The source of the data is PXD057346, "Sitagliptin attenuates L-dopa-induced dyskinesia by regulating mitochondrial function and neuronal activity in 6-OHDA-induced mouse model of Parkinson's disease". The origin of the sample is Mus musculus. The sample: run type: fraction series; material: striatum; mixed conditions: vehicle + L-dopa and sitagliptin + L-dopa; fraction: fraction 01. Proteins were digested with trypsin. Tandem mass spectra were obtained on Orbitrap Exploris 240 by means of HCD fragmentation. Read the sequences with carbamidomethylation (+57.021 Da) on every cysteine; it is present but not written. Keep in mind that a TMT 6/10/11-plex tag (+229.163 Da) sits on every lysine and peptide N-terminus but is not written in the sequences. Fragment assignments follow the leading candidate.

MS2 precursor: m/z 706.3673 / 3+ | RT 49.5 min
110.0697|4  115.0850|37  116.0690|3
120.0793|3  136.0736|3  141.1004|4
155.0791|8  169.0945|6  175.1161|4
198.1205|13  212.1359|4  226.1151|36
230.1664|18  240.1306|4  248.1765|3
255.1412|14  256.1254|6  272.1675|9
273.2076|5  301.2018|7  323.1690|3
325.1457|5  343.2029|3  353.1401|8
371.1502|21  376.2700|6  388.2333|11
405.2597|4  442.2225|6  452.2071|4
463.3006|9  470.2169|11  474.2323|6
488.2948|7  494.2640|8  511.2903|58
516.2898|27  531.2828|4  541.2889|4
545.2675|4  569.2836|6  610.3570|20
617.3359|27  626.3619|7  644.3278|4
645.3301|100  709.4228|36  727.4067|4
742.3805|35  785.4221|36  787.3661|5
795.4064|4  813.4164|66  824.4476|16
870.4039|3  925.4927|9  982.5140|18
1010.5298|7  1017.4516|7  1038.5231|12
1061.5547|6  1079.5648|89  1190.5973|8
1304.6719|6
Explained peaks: 141.1004 -> internal PA-CO, 155.0791 -> internal PG, 169.0945 -> internal PA, 175.1161 -> y(1), 198.1205 -> internal PQ-CO, 226.1151 -> internal PQ, 230.1664 -> intact tag, 240.1306 -> internal PAA, 255.1412 -> y(2)-NH3, 256.1254 -> internal PGT, 272.1675 -> y(2), 273.2076 -> a(1), 301.2018 -> b(1), 343.2029 -> y(3), 371.1502 -> internal PGTD, 388.2333 -> b(2), 470.2169 -> internal PGTDV, 488.2948 -> a(3), 494.2640 -> y(5)-NH3, 511.2903 -> y(5), 516.2898 -> b(3), 531.2828 -> y(11)-H2O++, 569.2836 -> internal PGTDVV, 610.3570 -> y(6), 617.3359 -> a(4), 644.3278 -> y(13)-NH3++, 645.3301 -> b(4), 709.4228 -> y(7), 742.3805 -> b(5), 785.4221 -> a(6), 795.4064 -> b(6)-H2O, 813.4164 -> b(6), 824.4476 -> y(8), 925.4927 -> y(9), 982.5140 -> y(10), 1010.5298 -> a(8), 1038.5231 -> b(8), 1061.5547 -> y(11)-H2O, 1079.5648 -> y(11), 1190.5973 -> y(12)-NH3, 1304.6719 -> y(13)
Sequence: ASQEPAPQPGTDVVPAAPR
How sure: 99%
Mods: only the fixed ones | Calculated mass: 2116.1116 Da | Precursor mass error: -14.9 ppm | Backbone bonds with an ion: 16 of 18 | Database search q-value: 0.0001 | Protein: FLYWCH family member 2 (Flywch2, Q9CQE9) | Residues: 16-34 | Residues whose order the peaks leave open: P7-Q8, P15-A16